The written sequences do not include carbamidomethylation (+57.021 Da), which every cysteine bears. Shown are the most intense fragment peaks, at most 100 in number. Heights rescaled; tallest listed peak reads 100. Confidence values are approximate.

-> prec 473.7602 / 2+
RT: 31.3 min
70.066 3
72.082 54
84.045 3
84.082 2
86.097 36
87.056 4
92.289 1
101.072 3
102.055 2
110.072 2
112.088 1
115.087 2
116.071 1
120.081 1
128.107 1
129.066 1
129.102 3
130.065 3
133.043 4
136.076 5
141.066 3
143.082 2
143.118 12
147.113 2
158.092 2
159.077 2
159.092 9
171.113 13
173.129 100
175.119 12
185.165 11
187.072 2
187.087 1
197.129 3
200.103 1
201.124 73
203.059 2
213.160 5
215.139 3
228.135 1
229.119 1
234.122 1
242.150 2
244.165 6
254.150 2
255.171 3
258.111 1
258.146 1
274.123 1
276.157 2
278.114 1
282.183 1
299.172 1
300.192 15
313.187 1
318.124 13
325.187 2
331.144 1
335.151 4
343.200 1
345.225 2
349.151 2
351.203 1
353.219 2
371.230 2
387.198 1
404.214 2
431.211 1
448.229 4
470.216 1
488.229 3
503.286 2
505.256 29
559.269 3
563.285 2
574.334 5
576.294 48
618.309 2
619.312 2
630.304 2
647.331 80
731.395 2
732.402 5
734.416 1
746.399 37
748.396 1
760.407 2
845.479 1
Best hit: SLVAAGLCR
Confidence in the match: 99%
PTMs: only the fixed ones; Elemental formula: C39H71N13O12S; Bonds covered: 6 of 8; Source protein: S-adenosylmethionine synthase (FUG_LOCUS431796, A0A4U9FA55); Protein's organism: Gibberella zeae; Measured neutral mass: 945.506 Da; Stretches of unproven order: S1-L2, G6-L7
Fragment annotation: {"72.082": "Imm-V", "86.097": "Imm-L/I", "101.072": "int AG-CO", "112.088": "Imm-R-NH3", "115.087": "int AA-CO", "129.066": "int AG", "133.043": "Imm-C(cam)", "143.082": "int AA", "143.118": "int VA-CO", "158.092": "y1-NH3", "171.113": "int VA", "173.129": "a2", "175.119": "y1", "200.103": "int AAG", "201.124": "b2", "242.150": "int VAA", "274.123": "int LC", "282.183": "b3-H2O", "299.172": "int VAAG", "300.192": "b3", "313.187": "int AAGL", "318.124": "y2-NH3", "331.144": "int GLC", "335.151": "y2", "353.219": "b4-H2O", "371.230": "b4", "431.211": "y3-NH3", "488.229": "y4-NH3", "505.256": "y4", "559.269": "y5-NH3", "576.294": "y5", "630.304": "y6-NH3", "647.331": "y6", "746.399": "y7"}
Apparently also in the isolation window: VLIDVQEK (2+, m/z 472.28): y1 147.113, b2 213.160, y2 276.157, y3 404.214, y4 503.286, y5 618.309, y6 731.395

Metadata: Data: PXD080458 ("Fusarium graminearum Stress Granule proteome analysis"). Origin (species): Fusarium graminearum. Conditions of this sample: extract: stress granule-enriched fraction. The protein sample was treated with trypsin for digestion. The mass spectrometer was Q Exactive.